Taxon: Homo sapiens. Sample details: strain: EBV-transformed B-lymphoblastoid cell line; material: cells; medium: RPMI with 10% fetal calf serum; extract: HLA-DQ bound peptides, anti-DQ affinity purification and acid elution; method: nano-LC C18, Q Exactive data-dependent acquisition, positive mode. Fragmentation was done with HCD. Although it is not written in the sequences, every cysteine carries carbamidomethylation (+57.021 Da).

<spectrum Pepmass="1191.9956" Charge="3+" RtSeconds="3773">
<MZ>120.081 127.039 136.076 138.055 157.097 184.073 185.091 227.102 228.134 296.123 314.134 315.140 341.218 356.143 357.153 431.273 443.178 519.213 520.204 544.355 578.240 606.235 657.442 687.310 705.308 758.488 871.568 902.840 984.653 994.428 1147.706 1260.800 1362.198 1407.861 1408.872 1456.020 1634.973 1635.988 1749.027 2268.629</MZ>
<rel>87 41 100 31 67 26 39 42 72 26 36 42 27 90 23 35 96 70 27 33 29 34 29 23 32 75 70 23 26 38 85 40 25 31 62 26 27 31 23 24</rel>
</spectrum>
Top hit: SPEEYVFAALNLYTDIINIFLYILTIIGRAK
Estimated probability: 99%
Also possible: n/a
Modifications: none; Calculated monoisotopic mass: 3572.9534 Da; Source protein: Protein lifeguard 1 (GRINA, Q7Z429); Residues: 340-370; Taxon: Homo sapiens; Order not fixed by the main ion series: S1-P2, F7-I17, N18-I19, G28-K31
Fragment ions: imm F at 120.081, imm Y at 136.076, a2 at 157.097, b2 at 185.091, int. PE at 227.102, int. LN at 228.134, b3-H2O at 296.123, b3 at 314.134, int. LNL at 341.218, int. PEE at 356.143, y4 at 431.273, b4 at 443.178, y5 at 544.355, a5 at 578.240, b5 at 606.235, y6 at 657.442, b6 at 705.308, y7 at 758.488, y8 at 871.568, y9 at 984.653, y10 at 1147.706, y11 at 1260.800, y12 at 1407.861, y14 at 1634.973, y14 iso1 at 1635.988